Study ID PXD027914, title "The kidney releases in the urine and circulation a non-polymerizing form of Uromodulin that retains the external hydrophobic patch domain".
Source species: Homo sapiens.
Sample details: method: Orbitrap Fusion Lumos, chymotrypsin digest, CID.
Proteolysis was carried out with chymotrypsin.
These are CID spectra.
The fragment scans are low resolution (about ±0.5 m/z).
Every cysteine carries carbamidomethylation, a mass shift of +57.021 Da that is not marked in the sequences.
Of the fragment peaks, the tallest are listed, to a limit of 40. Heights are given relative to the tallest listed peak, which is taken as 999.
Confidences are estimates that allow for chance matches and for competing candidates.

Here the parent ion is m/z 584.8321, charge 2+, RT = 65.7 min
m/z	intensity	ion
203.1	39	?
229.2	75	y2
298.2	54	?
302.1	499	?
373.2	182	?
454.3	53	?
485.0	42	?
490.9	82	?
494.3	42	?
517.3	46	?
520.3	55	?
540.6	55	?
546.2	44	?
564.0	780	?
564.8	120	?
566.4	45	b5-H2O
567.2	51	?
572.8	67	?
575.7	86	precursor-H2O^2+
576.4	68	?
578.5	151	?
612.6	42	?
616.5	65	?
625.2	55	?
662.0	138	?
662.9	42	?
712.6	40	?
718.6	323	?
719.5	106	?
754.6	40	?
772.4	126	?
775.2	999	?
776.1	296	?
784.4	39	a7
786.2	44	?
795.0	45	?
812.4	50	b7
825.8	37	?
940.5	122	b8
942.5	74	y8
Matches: {"ILDQNDLKPL": "long shot"}
Precursor neutral mass: 1167.650 Da